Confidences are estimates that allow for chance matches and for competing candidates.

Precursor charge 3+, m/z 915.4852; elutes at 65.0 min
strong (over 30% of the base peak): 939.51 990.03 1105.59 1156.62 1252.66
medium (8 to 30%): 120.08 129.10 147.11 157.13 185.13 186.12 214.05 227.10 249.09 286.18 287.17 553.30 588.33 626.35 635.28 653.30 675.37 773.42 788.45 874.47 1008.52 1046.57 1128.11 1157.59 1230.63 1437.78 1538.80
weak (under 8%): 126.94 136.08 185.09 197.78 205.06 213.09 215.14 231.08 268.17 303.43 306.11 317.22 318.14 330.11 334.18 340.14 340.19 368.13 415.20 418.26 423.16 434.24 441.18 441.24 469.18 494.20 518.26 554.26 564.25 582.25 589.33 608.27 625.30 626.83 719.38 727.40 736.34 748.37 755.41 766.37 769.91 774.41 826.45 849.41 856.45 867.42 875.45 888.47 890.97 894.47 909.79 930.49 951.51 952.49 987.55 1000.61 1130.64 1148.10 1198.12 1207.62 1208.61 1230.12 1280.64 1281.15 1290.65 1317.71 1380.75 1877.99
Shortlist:
  LATM[+15.9949]GYITPEITGKFPGYLSP[+15.9949]SAGLK (prob. 0.40)
Observed mass: 2743.434 Da
Matched peaks: y11 = 1105.59; y18++ = 939.51; y19++ = 990.03; y22++ = 1156.62; y12 = 1252.66; y6 = 588.33; y20++ = 1046.57; y1-H2O = 129.10; y7 = 675.37; b2 = 185.13; internal TM[+15.9949] = 249.09; internal PEITGK = 626.35; internal GK = 186.12; internal PE = 227.10; y21++ = 1128.11; b3 = 286.18; Imm-F = 120.08; y8 = 788.45; a2 = 157.13; y15 = 1538.80; y14 = 1437.78; internal TGK = 287.17; y11++ = 553.30; y1 = 147.11; y10 = 1008.52; b6-H2O = 635.28; b6 = 653.30; internal PEI = 340.19; internal M[+15.9949]GY = 368.13; y9 = 951.51; y18 = 1877.99; b3-H2O = 268.17; internal TM[+15.9949]GY = 469.18; Imm-Y = 136.08; y16++ = 826.45; b4-H2O = 415.20; y3 = 317.22; y24++ iso1 = 1281.15; internal ITPE = 441.24; b7-H2O = 748.37; y15++ = 769.91; y12++ = 626.83; prec-NH3+++ = 909.79; y13 = 1380.75; y23++ = 1230.12; b8-H2O = 849.41; b25-H2O++ = 1290.65; internal TM[+15.9949]G = 306.11; internal TGKF = 434.24; internal IT = 215.14; internal PGY = 318.14; y18-H2O++ = 930.49; internal GYI = 334.18; b8 = 867.42; y22-NH3++ = 1148.10; internal PGYLS = 518.26; y24++ = 1280.64; y14++ = 719.38; y17++ = 890.97; b17-H2O++ = 888.47; internal M[+15.9949]G = 205.06; internal TM[+15.9949]-H2O = 231.08; b7 = 766.37; y23-CH4SO++ = 1198.12

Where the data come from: The proteins were cleaved with trypsin. Which fragmentation method? HCD.